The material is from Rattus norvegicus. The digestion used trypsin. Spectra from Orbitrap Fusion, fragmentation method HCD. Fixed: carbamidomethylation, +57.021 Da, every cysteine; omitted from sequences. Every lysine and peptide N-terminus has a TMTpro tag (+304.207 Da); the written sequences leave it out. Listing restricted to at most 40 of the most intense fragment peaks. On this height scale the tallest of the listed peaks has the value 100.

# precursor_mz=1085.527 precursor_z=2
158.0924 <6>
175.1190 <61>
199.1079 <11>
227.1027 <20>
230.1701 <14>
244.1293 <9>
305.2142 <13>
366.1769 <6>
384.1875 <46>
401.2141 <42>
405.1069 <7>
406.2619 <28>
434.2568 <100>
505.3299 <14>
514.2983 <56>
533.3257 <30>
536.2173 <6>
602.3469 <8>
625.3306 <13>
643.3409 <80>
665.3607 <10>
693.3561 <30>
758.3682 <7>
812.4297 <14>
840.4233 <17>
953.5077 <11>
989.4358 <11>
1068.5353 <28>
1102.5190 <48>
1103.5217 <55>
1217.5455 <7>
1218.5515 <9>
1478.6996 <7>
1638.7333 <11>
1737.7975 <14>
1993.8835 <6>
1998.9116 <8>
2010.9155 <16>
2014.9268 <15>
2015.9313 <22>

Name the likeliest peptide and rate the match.
  EVCFIDIACDEIPER (0.99)

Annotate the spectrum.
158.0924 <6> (y1-NH3)
175.1190 <61> (y1)
199.1079 <11> (internal-PE-CO)
227.1027 <20> (internal-PE)
230.1701 <14> (?)
244.1293 <9> (?)
305.2142 <13> (cleaved tag)
366.1769 <6> (?)
384.1875 <46> (y3-NH3)
401.2141 <42> (y3)
405.1069 <7> (internal-CDE)
406.2619 <28> (a1)
434.2568 <100> (b1)
505.3299 <14> (a2)
514.2983 <56> (y4)
533.3257 <30> (b2)
536.2173 <6> (internal-CFID)
602.3469 <8> (?)
625.3306 <13> (y5-H2O)
643.3409 <80> (y5)
665.3607 <10> (a3)
693.3561 <30> (b3)
758.3682 <7> (y6)
812.4297 <14> (a4)
840.4233 <17> (b4)
953.5077 <11> (b5)
989.4358 <11> (y8)
1068.5353 <28> (b6)
1102.5190 <48> (y9)
1103.5217 <55> (y9 isotope)
1217.5455 <7> (y10)
1218.5515 <9> (y10 isotope)
1478.6996 <7> (?)
1638.7333 <11> (b11-H2O)
1737.7975 <14> (?)
1993.8835 <6> (?)
1998.9116 <8> (?)
2010.9155 <16> (?)
2014.9268 <15> (?)
2015.9313 <22> (?)

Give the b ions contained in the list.
b1, b2, b3, b4, b5 and b6.

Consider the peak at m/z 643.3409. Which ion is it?
m/z 643.3409 is labelled y5, which refers to the last 5 residues (EIPER), charge 1+.